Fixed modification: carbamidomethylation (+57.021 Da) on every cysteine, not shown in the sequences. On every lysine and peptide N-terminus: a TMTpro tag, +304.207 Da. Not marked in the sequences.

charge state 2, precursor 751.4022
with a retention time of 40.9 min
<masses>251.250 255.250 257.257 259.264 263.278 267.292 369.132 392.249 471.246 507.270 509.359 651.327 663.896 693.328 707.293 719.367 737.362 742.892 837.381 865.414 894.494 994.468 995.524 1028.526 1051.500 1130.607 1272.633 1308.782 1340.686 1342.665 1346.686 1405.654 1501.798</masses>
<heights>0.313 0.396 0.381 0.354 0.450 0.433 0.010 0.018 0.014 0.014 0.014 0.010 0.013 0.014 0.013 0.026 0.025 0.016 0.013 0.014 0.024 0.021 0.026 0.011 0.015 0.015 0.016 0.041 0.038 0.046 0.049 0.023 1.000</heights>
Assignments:
392.25	b1
507.27	b2
719.37	b4-H2O
737.36	b4
742.89	precursor-NH3²⁺
865.41	b5
894.49	y5
994.47	b6
995.52	y6
1051.50	b7
1501.80	precursor
Rank 1: SDTEQEGK (prob. 0.90)
Formula: C50[13C]14H106N12[15N]4O24 | Monoisotopic mass: 1500.7917 Da | Explained intensity: 31% | Bond coverage: 7 of 7 | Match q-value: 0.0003 | Protein match: THO complex 5 (Thoc5, G3HP10) | Position in protein: 28-35 | Taxon: Cricetulus griseus | Stretches of unproven order: none

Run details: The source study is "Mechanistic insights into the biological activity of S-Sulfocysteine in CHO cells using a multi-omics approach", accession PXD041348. Sample from Cricetulus griseus. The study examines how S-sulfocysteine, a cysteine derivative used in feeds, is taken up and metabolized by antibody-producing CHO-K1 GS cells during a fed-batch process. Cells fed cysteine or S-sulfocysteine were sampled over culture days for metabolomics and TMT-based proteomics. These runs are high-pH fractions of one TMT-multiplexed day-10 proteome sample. Sample details: run type: fraction series; strain: CHO-K1 GS; material: cells; extract: tryptic peptides, high pH reversed-phase fraction; fraction: fraction 1. Protease: trypsin. Instrument used: timsTOF Pro.